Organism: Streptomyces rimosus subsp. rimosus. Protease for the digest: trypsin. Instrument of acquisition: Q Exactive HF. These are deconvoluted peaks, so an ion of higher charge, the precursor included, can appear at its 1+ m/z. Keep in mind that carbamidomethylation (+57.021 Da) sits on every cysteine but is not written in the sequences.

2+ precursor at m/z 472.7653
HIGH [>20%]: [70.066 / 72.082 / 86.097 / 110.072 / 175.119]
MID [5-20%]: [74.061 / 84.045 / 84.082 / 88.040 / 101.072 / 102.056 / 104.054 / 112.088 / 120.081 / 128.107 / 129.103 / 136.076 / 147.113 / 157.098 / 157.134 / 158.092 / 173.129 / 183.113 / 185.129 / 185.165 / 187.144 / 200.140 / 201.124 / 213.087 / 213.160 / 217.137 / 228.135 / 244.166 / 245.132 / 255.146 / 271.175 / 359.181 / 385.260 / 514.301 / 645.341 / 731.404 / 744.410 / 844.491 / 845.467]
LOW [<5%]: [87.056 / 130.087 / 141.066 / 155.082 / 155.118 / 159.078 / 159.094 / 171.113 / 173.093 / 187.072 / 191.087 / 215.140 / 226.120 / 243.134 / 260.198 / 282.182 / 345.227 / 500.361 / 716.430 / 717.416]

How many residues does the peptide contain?
The peptide is 8 residues long.

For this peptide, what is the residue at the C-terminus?
Arginine, R.

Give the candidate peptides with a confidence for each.
VTVMELPR
Estimated confidence: high
Could also be: none

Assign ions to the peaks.
Imm-P 70.066 | Imm-V 72.082 | Imm-T 74.061 | Imm-E-18 84.045 | Imm-L/I 86.097 | Imm-E 102.056 | Imm-M 104.054 | Imm-R-17 112.088 | y1-17 158.092 | a2 173.129 | y1 175.119 | b2-18 183.113 | b2 201.124 | internal EL-28 215.140 | internal EL 243.134 | y2-17 255.146 | b3-18 282.182 | y3 385.260 | y4 514.301 | y5 645.341 | y6 744.410